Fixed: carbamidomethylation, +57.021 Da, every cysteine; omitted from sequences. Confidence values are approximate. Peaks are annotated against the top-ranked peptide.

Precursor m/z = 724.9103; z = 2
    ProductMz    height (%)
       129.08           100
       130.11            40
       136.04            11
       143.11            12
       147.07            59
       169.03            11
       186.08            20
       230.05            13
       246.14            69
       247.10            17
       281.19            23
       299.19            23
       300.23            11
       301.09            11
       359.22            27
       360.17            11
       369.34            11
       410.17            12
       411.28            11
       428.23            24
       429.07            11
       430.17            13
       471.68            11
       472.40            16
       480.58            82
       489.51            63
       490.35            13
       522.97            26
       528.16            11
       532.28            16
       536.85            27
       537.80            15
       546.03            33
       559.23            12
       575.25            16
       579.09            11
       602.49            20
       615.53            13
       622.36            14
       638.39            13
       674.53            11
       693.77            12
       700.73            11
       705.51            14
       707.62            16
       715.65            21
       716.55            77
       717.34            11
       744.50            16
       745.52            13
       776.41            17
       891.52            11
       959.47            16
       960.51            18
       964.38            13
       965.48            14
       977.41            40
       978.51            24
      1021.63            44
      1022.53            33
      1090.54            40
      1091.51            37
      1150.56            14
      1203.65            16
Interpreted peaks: y1 +K = 147.07; y2 +V = 246.14; y3 +L = 359.22; y4 +L = 472.40; y5 +S = 559.23; y7 +AN = 744.50; y9 +GY = 964.38; y10 +G = 1021.63; y11 +E = 1150.56; b2 +KG = 186.08; b3 +I = 299.19; b4 +E = 428.23; b8 = 776.41; b10 +NS = 977.41; b10++ = 489.51; b11 +L = 1090.54; b11++ = 546.03; b12 +L = 1203.65; b12++ = 602.49; y1-H2O = 129.08; b2-NH3 = 169.03; b3-H2O = 281.19; b4-H2O = 410.17; b10-H2O = 959.47; b10-NH3 = 960.51; imm(Y) = 136.04; b10 13C = 978.51; y10 13C = 1022.53
Assignment: KGIEGGYANSLLVK (99%)
Modifications: none; Calculated monoisotopic mass: 1447.8035 Da; Intensity explained: 55%; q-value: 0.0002; Protein: Enolase (eno, A0A147HUF2); Position in protein: 324-337; Precursor neutral mass: 1447.806 Da; Stretches of unproven order: K1-G2, G6-Y7

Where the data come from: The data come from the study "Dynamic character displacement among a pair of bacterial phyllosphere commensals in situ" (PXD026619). The study's record names Rhizobium sp. Leaf68 and Sphingomonas sp. Leaf257. For digestion, trypsin was used. Spectra were acquired by HCD fragmentation; the instrument was Orbitrap Fusion. Fragment m/z values are accurate only to about 0.5.